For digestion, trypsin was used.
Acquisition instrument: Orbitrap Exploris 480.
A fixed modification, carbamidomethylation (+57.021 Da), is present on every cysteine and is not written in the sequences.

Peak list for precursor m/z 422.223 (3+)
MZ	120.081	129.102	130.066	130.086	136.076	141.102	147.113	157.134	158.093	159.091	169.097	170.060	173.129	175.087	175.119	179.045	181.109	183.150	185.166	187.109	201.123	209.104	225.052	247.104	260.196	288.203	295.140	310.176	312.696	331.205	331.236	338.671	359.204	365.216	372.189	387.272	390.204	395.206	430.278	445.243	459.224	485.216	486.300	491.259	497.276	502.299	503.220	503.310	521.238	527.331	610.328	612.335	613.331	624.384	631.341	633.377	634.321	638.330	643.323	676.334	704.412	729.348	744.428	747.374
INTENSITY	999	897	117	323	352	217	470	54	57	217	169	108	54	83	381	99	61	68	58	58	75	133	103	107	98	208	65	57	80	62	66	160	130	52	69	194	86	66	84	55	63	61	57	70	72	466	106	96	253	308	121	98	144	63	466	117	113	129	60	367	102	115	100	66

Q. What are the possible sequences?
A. KSSSMLEDVLR
Probability correct: 0.99

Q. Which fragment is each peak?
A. y4+ 502.299; y5+ 631.341; y1+ 175.119; b5+ 521.238; y2+ 288.203; y3+ 387.272; y5-H2O+ 613.331; b6+ 634.321; y6+ 744.428; b4-H2O+ 372.189; y1-NH3+ 158.093